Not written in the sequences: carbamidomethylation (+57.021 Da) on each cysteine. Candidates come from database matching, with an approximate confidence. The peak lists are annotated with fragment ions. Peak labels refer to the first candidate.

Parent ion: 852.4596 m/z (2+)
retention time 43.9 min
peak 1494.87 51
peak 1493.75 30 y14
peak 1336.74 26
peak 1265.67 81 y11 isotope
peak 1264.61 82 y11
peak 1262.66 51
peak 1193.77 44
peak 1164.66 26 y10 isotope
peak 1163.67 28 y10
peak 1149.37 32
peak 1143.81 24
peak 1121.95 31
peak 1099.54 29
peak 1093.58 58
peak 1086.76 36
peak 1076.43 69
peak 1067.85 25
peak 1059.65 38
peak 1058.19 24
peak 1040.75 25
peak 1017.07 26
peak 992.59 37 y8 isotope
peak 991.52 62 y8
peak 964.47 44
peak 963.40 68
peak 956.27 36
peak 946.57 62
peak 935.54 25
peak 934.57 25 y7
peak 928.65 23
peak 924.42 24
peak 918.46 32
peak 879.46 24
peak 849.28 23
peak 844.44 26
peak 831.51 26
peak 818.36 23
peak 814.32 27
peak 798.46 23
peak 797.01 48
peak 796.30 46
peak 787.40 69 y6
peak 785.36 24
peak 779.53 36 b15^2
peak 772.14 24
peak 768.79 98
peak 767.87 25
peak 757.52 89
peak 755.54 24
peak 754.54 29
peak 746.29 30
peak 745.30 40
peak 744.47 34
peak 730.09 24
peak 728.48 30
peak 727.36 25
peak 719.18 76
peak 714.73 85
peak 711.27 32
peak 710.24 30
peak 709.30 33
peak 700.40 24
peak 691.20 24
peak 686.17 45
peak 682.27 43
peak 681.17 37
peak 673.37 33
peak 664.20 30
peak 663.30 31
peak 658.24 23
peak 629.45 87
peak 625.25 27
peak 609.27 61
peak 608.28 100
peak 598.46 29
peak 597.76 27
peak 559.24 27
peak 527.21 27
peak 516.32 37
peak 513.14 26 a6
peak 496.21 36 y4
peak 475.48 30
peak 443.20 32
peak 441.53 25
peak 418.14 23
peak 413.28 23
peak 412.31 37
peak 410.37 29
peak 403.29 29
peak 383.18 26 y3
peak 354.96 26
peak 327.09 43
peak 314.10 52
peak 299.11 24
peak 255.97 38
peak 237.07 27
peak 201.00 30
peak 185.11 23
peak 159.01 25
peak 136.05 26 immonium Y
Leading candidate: LPSAATATGFYQLHVK
Certainty: probable
Modified residues: none; Formula: C79H122N20O22; Cleavages seen: 9 of 15; Precursor neutral mass: 1702.905 Da; Residues whose order the peaks leave open: L1-P2, S3-A5, A7-T8, Y11-Q12, H14-V15

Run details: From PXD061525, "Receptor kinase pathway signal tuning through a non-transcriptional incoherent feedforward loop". Source organism: Arabidopsis thaliana. Experimental condition: treatment: CLE45 peptide; material: roots; dose: 20 nM; time: 3 h treatment; extract: anti-GFP immunoprecipitate, gel lane 15-250 kDa. For digestion, trypsin was used. The spectra were recorded on Orbitrap Fusion. Fragment tolerance: 0.5 m/z.